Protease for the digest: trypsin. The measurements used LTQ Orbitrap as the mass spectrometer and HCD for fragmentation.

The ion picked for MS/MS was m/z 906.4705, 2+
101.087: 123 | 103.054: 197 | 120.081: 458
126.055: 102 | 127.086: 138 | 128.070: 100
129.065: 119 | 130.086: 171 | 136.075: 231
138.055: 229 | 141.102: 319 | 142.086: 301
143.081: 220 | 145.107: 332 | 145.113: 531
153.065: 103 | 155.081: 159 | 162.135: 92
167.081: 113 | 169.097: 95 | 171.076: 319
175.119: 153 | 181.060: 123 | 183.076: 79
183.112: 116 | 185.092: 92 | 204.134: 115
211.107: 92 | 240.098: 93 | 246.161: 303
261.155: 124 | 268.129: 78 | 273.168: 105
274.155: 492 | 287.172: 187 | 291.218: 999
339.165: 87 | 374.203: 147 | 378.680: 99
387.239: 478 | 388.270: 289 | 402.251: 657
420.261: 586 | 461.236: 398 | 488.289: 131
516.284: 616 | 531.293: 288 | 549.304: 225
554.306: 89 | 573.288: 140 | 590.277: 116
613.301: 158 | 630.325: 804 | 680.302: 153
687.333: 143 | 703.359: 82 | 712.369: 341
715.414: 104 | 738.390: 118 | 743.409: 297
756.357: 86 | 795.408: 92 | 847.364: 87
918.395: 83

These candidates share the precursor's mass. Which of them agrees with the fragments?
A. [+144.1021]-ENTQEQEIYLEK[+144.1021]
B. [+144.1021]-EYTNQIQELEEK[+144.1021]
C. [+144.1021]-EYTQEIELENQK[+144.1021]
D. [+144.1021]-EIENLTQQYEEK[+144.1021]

Answer D: [+144.1021]-EIENLTQQYEEK[+144.1021]. Ion types: b and y; matched: 3 for A, 4 for B, 2 for C and 9 for D.

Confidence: confident, 99%
Assignments:
| m/z | ion |
|---|---|
| 291.22 | y1 |
| 630.33 | b4 |
| 402.25 | y2-H2O |
| 516.28 | b3 |
| 420.26 | y2 |
| 274.16 | b1 |
| 387.24 | b2 |
| 712.37 | y4 |
| 246.16 | a1 |
| 743.41 | b5 |
| 531.29 | y3-H2O |
| 136.08 | imm. Y |
| 549.30 | y3 |
| 613.30 | b4-NH3 |
| 488.29 | a3 |
| 715.41 | a5 |